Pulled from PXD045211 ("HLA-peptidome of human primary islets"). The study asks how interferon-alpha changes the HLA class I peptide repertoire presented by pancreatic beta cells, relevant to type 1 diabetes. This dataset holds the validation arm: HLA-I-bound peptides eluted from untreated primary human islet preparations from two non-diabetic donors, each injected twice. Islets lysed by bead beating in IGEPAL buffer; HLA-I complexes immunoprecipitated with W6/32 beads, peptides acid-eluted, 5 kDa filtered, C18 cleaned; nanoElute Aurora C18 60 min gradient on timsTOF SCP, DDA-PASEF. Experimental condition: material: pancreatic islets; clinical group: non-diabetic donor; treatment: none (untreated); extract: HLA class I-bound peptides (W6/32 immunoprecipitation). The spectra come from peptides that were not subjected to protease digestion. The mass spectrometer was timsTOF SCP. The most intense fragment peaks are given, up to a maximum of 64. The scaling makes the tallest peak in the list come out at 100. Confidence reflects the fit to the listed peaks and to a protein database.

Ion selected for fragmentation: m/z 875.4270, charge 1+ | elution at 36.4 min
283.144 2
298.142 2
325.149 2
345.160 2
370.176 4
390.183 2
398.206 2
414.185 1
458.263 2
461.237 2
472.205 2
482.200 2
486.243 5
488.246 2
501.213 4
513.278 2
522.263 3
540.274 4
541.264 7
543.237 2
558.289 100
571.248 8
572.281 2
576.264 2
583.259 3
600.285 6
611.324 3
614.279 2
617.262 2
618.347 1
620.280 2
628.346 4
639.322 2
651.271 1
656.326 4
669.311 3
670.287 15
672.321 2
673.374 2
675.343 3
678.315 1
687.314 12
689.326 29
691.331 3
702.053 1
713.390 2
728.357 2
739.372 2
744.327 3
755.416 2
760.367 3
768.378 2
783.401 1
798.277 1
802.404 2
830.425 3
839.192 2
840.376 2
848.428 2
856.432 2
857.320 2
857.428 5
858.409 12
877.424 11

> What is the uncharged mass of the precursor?
874.420 Da. Working: subtract the proton mass 1.00728 from the m/z, then multiply by 1.

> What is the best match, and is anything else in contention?
- SVMPANSGL [secure]

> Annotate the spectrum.
283.144 → internal-PAN
370.176 → internal-PANS
414.185 → internal-MPAN
461.237 → y5
486.243 → b5
540.274 → y6-H2O
541.264 → y6-NH3
558.289 → y6
572.281 → a6
583.259 → b6-NH3
600.285 → b6
669.311 → b7-H2O
670.287 → b7-NH3
672.321 → y7-NH3
687.314 → b7
689.326 → y7
744.327 → b8
857.428 → precursor-H2O
858.409 → precursor-NH3